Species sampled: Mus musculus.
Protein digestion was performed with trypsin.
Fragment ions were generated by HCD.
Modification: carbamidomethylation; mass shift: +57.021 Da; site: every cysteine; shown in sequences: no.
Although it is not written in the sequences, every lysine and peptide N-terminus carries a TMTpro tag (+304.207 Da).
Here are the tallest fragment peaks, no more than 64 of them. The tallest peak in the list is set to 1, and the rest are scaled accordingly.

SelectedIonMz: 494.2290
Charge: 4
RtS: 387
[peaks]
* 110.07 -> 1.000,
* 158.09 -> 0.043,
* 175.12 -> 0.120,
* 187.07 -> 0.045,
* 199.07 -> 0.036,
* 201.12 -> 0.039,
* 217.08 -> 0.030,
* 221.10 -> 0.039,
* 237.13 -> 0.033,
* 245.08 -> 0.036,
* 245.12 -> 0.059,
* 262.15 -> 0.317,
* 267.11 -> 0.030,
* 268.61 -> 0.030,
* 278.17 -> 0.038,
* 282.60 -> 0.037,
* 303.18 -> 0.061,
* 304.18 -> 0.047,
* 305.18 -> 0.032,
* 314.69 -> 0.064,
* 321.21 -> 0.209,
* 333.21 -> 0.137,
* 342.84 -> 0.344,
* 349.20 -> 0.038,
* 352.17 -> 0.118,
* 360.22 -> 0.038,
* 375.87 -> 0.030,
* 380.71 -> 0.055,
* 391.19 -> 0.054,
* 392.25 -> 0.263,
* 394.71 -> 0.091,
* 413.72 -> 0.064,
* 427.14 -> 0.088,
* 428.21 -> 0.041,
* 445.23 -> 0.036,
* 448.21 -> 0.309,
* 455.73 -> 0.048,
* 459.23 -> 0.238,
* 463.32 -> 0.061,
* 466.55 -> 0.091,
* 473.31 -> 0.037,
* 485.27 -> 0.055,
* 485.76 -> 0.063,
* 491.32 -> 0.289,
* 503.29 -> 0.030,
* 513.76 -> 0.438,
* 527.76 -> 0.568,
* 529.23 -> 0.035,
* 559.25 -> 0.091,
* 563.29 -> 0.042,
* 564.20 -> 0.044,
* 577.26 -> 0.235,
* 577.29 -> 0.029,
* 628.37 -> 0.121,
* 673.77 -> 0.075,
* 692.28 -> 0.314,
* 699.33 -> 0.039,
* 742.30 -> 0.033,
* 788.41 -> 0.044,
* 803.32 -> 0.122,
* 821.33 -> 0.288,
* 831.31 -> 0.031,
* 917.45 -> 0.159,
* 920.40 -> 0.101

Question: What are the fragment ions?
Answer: 175.12 -> y(1) +R | 262.15 -> y(2) +S | 391.19 -> y(3) +E | 448.21 -> y(4) +G | 577.26 -> y(5) +E | 692.28 -> y(6) +D | 821.33 -> y(7) +E | 920.40 -> y(8) +V | 529.23 -> y(9)++ +H | 673.77 -> y(11)++ +CE | 742.30 -> y(12)++ +H | 392.25 -> b(1) +S | 491.32 -> b(2) +V | 628.37 -> b(3) +H | 314.69 -> b(3)++ | 788.41 -> b(4) +C | 394.71 -> b(4)++ | 917.45 -> b(5) +E | 459.23 -> b(5)++ | 527.76 -> b(6)++ +H | 352.17 -> b(6)+++ | 577.29 -> b(7)++ +V | 428.21 -> b(8)+++ +E | 699.33 -> b(9)++ +D | 466.55 -> b(9)+++ | 158.09 -> y(1)-NH3 | 245.12 -> y(2)-NH3 | 559.25 -> y(5)-H2O | 803.32 -> y(7)-H2O | 473.31 -> b(2)-H2O | 463.32 -> a(2) | 187.07 -> internal EG | 199.07 -> internal ES-H2O | 217.08 -> internal ES | 237.13 -> internal VH | 245.08 -> internal ED | 267.11 -> internal EH | 427.14 -> internal HCE | 564.20 -> internal HCEH | 110.07 -> imm H

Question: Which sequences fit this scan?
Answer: SVHCEHVEDEGESR, probability 0.99

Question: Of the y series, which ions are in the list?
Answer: y1, y2, y3, y4, y5, y6, y7, y8, y9, y11 and y12.

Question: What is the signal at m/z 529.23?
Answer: m/z 529.23 is identified as y(9)++, representing the last 9 residues (HVEDEGESR), charge 2+.